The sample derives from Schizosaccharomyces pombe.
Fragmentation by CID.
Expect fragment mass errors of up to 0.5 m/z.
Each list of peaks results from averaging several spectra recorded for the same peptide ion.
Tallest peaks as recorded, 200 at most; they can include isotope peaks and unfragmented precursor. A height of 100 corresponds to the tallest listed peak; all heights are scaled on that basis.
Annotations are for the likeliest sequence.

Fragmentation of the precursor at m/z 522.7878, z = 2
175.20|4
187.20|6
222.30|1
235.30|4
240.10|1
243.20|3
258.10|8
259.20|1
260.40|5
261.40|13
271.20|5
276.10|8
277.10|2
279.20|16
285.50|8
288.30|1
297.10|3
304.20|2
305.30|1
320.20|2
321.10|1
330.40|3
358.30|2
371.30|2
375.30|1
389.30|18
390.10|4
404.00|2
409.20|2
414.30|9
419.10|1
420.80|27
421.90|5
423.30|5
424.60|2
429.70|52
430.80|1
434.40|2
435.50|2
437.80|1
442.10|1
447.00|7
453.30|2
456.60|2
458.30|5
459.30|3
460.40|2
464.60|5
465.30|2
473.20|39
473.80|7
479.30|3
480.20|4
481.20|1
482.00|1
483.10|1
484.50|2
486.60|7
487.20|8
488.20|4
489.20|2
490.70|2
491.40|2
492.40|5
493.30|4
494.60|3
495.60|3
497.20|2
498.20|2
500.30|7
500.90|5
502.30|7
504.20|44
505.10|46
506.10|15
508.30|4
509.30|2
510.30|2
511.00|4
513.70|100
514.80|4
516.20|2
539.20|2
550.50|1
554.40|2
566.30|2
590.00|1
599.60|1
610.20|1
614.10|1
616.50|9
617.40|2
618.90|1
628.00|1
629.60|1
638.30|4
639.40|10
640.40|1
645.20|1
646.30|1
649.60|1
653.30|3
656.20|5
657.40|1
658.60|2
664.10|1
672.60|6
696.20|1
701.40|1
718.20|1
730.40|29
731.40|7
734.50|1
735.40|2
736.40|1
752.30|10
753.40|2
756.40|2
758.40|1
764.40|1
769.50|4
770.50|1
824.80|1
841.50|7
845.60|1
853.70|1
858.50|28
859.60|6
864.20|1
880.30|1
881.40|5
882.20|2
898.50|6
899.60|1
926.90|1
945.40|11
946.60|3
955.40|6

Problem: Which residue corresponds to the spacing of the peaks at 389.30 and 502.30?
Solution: The gap is 113.00, which matches leucine or isoleucine (L/I), residue mass 113.08.

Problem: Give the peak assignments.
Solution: y2+ 276.10, y3+ 389.30, y4+ 502.30, y5+ 616.50, y6+ 730.40, y7+ 858.50, y7++ 429.70, y8+ 945.40, y8++ 473.20, b2+ 187.20, b6+ 656.20, b7+ 769.50, b8+ 898.50, y2-H2O+ 258.10, y3-H2O+ 371.30, y7-NH3+ 841.50, y7-H2O++ 420.80, b3-H2O+ 297.10, b6-H2O+ 638.30, b6-NH3+ 639.40, b7-NH3+ 752.30, b8-NH3+ 881.40, p-H2O++ 513.70, y3+ isotope 390.10, y5+ isotope 617.40, b6-NH3+ isotope 640.40, y6+ isotope 731.40, b7-NH3+ isotope 753.40, b7+ isotope 770.50, y7+ isotope 859.60, b8+ isotope 899.60, y8+ isotope 946.60

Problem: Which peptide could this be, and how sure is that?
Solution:
1) VSQNNILEK: almost certain, 99%

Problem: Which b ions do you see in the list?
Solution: b2, b6, b7 and b8.

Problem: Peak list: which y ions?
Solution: y2, y3, y4, y5, y6, y7 and y8.